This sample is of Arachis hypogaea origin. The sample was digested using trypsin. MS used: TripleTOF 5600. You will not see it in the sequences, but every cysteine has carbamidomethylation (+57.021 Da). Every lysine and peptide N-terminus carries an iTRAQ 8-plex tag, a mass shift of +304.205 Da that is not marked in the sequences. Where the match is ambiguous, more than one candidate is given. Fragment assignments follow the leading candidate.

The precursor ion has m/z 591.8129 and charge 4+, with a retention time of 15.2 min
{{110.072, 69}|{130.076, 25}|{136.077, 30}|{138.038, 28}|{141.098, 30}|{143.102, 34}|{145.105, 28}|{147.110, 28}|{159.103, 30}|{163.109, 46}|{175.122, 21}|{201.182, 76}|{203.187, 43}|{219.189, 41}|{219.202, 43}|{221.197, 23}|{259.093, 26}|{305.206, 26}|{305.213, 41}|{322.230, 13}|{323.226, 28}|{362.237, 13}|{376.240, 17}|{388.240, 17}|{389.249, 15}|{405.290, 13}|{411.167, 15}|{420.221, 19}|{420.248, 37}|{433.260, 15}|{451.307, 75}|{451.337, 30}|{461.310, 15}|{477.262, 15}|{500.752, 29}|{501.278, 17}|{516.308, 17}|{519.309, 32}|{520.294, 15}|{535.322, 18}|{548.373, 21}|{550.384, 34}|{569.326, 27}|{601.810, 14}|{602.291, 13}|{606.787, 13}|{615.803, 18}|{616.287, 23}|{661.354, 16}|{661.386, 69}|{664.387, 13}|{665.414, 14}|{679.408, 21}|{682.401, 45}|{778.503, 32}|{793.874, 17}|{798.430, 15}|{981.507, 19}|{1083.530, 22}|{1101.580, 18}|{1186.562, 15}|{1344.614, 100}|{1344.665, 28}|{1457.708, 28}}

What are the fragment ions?
110.072: Imm-H; 305.213: cleaved tag; 500.752: b7++; 519.309: b2; 550.384: y2; 606.787: b9-H2O++; 615.803: b9++; 661.386: b4; 778.503: y4; 793.874: b12++; 798.430: b5; 1083.530: b8-H2O; 1344.614: b10; 1457.708: b11

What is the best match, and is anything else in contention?
- DVAAHSDTENLEVEVK: 0.99

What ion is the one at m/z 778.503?
Peak m/z 778.503 -> y4: the last 4 residues (VEVK), charge 1+.